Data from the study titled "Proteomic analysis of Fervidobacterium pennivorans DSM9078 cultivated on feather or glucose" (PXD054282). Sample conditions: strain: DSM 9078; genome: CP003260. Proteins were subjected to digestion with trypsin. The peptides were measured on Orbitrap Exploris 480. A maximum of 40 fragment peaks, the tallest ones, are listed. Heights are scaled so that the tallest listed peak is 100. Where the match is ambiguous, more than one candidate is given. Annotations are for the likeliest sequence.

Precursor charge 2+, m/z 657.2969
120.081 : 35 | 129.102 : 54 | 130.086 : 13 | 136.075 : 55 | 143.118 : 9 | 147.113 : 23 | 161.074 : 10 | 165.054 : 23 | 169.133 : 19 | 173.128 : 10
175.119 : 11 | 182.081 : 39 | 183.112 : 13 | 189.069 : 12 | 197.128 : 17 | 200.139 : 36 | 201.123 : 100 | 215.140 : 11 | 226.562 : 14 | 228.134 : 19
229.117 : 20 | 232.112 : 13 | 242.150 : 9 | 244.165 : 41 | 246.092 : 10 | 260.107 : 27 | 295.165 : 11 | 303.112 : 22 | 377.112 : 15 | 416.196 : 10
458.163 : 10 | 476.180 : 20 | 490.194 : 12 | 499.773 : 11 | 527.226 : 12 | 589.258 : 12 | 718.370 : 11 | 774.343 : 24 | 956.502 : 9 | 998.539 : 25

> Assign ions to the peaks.
182.081 y1 +Y
295.165 y2 +I
260.107 b2 +VC(cam)
476.180 b4 +SE
589.258 b5 +I
774.343 b7 +QG
232.112 a2
303.112 int. GMN
377.112 int. C(cam)SE
416.196 int. GMNI
490.194 int. C(cam)SEI
136.075 imm(Y)

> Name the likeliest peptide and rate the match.
VC(cam)SEIQGMNIY
ID confidence: very strong, 99%